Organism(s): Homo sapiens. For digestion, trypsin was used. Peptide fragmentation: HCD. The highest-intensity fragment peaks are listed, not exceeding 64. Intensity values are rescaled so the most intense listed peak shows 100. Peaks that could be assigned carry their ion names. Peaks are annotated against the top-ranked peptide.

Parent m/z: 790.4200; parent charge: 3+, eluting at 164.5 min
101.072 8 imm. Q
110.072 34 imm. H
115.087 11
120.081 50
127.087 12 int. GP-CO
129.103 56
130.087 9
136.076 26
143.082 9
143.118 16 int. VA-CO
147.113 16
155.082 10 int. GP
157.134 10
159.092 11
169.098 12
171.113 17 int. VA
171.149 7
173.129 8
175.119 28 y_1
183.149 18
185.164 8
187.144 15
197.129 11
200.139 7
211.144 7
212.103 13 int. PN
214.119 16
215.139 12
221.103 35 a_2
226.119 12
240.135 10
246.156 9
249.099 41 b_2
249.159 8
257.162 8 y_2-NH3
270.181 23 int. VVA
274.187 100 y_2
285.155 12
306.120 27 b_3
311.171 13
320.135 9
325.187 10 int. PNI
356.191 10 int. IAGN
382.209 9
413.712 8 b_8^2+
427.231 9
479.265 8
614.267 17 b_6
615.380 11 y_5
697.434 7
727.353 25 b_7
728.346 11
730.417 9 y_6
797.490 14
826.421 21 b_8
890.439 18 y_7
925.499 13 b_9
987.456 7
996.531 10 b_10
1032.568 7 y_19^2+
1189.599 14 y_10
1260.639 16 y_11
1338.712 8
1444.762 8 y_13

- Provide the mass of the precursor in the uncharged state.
  2368.238 Da, the result of (m/z minus 1.00728) times 3.

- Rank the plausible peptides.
  [Gln->pyro-Glu]-QHGPPNIVVAIAGNKC[Carbamidomethyl]DLIDVR (99%)

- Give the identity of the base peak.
  The peak at m/z 274.187 belongs to y_2, i.e. the last 2 residues (VR), charge 1+.

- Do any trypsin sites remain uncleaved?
  Uncut after K15; total 1.

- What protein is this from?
  Ras-related protein Rab-22A (RAB22A, Q9UL26), residues 105 to 126.

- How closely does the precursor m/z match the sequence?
  The m/z calculates to 790.4180, so the error is +2.5 ppm.